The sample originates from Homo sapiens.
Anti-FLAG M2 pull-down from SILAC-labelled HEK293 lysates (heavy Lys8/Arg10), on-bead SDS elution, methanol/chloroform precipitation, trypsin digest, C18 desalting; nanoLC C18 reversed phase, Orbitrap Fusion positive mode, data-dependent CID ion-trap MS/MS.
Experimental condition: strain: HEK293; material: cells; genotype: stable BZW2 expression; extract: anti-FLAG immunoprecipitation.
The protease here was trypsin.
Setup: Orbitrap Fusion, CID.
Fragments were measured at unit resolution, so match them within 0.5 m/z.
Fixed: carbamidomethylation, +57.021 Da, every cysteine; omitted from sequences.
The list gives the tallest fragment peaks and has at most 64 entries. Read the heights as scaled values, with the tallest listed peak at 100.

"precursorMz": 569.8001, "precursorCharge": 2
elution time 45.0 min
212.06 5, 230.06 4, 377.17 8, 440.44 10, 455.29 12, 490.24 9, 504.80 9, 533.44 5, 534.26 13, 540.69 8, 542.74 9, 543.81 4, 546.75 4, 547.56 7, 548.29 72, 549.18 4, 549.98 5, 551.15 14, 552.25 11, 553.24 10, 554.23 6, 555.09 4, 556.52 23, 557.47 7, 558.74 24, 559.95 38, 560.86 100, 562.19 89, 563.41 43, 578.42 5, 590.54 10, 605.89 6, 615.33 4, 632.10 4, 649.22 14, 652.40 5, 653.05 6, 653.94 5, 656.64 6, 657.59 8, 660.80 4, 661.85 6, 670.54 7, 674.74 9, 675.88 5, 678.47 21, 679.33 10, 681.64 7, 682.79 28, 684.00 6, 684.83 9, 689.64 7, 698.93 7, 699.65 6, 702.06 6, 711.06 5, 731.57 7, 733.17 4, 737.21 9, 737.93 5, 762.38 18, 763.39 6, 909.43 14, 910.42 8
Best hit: (+43.01)-SVFLDQMKK [0.85]
Error: +0.4 ppm; Bonds covered: 6 of 8; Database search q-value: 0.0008; Protein match: eIF5-mimic protein 1 (BZW2, Q9Y6E2); Location: 392-400; Neutral mass: 1137.586 Da
Matched peaks: 534.26 [y4+], 649.22 [y5+], 762.38 [y6+], 909.43 [y7+], 455.29 [y7++], 504.80 [y8++], 230.06 [b2+], 377.17 [b3+], 490.24 [b4+], 733.17 [b6+], 212.06 [b2-H2O+], 560.86 [parent-H2O++], 763.39 [y6+ M+1], 910.42 [y7+ M+1]